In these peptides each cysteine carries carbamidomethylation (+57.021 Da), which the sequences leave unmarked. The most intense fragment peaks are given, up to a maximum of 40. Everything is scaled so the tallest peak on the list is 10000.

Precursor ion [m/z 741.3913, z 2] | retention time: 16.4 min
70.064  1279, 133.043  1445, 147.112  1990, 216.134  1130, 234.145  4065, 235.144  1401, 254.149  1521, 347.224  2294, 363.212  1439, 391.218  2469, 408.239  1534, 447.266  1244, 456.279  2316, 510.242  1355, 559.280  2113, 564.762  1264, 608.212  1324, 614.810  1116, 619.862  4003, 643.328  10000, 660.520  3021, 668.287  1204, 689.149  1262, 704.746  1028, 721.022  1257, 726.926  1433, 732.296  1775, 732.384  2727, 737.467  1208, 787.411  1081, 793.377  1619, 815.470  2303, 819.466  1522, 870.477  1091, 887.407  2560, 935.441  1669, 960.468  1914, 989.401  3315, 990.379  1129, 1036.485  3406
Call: PVGHCLEAATVLSK (99%)
Monoisotopic mass: 1480.7708 Da; Explained intensity: 44%; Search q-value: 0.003; Measured neutral mass: 1480.768 Da; Order not shown by the fragments: P1-V2, H4-E7
Fragment matches:
70.064  1279 imm. P, 133.043  1445 imm. C(cam), 147.112  1990 y1, 216.134  1130 y2-H2O, 234.145  4065 y2, 235.144  1401 unknown, 254.149  1521 b3, 347.224  2294 y3, 363.212  1439 unknown, 391.218  2469 unknown, 408.239  1534 unknown, 447.266  1244 unknown, 456.279  2316 unknown, 510.242  1355 unknown, 559.280  2113 b11-H2O(2+), 564.762  1264 unknown, 608.212  1324 unknown, 614.810  1116 y11(2+), 619.862  4003 unknown, 643.328  10000 y12(2+), 660.520  3021 unknown, 668.287  1204 unknown, 689.149  1262 unknown, 704.746  1028 unknown, 721.022  1257 unknown, 726.926  1433 unknown, 732.296  1775 unknown, 732.384  2727 p-H2O(2+), 737.467  1208 unknown, 787.411  1081 unknown, 793.377  1619 b7, 815.470  2303 unknown, 819.466  1522 unknown, 870.477  1091 unknown, 887.407  2560 unknown, 935.441  1669 b9, 960.468  1914 unknown, 989.401  3315 unknown, 990.379  1129 unknown, 1036.485  3406 b10

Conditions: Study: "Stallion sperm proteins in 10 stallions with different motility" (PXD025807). This sample is of Equus caballus origin. The sample: material: spermatozoa; method: reversed-phase UHPLC, positive ESI, Q-TOF, auto MS/MS, label-free. The digestion used trypsin. Fragment ions were generated by CID.